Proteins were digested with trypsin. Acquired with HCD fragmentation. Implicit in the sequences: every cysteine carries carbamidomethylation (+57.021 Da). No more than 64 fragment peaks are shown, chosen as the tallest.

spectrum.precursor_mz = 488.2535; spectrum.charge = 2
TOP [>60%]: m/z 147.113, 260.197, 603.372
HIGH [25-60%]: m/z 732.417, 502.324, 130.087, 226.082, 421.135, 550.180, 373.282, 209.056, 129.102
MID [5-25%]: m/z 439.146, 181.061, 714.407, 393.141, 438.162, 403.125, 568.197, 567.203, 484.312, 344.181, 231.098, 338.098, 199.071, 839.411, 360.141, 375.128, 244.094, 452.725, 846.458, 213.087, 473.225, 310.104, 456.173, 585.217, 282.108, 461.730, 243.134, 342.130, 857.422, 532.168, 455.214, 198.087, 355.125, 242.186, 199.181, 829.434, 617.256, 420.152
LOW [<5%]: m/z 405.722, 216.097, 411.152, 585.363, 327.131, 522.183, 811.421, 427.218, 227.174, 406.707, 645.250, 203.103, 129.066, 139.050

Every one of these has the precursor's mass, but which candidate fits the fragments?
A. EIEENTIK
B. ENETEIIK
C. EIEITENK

Final answer: B, ENETEIIK.

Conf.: 98%
Peak identities: 129.102 [y1-H2O] | 130.087 [y1-NH3] | 147.113 [y1] | 199.181 [internal II-CO] | 203.103 [internal ET-CO] | 213.087 [internal ET-H2O] | 216.097 [a2] | 226.082 [b2-H2O] | 227.174 [internal II] | 231.098 [internal ET] | 242.186 [y2-H2O] | 243.134 [internal EI] | 244.094 [b2] | 260.197 [y2] | 342.130 [internal ETE-H2O] | 344.181 [internal TEI] | 355.125 [b3-H2O] | 360.141 [internal ETE] | 373.282 [y3] | 456.173 [b4-H2O] | 473.225 [internal ETEI] | 484.312 [y4-H2O] | 502.324 [y4] | 585.217 [b5-H2O] | 585.363 [y5-H2O] | 603.372 [y5] | 714.407 [y6-H2O] | 732.417 [y6] | 829.434 [y7-NH3] | 846.458 [y7]